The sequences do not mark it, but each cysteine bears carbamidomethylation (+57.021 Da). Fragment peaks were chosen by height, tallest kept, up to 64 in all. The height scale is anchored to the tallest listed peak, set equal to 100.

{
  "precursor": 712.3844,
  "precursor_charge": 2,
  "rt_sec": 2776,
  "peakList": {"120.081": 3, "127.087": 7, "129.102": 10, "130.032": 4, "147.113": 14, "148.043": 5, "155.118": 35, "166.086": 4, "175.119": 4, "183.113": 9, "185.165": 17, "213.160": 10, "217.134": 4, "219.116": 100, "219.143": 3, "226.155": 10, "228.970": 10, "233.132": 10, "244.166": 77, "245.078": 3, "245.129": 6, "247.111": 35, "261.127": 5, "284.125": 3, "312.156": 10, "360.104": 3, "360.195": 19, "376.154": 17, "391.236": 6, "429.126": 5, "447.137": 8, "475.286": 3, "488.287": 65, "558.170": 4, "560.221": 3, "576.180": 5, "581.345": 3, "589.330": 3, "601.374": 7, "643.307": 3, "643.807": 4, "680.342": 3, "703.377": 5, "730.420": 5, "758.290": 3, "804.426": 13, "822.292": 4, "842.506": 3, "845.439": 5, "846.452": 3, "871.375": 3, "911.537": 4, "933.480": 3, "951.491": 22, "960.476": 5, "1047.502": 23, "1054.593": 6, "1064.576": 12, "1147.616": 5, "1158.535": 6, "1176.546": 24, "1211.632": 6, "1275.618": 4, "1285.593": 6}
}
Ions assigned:
immonium F: 120.081
y1-H2O: 129.102
y1: 147.113
a2: 185.165
b2: 213.160
b3: 360.195
y4: 475.286
y5: 589.330
y6: 703.377
y7: 804.426
y8-H2O: 933.480
y8: 951.491
y9: 1064.576
y10-CH4SO: 1147.616
Peptide matches:
1) LVM[Oxidation]LFTNNQSIK 99%
Modifications: oxidation on M3; Chemical formula: C63H106N16O19S; Calculated mass: 1422.7541 Da; Mass error: +0.1 ppm; Share of listed intensity explained: 19%; Backbone bonds with an ion: 8 of 11; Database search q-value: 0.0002

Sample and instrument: Sample details: organism: Metallosphaera javensis; material: whole cells; treatment: none (host monoculture). The protease here was trypsin. Run on Orbitrap Exploris 480, fragmented with HCD.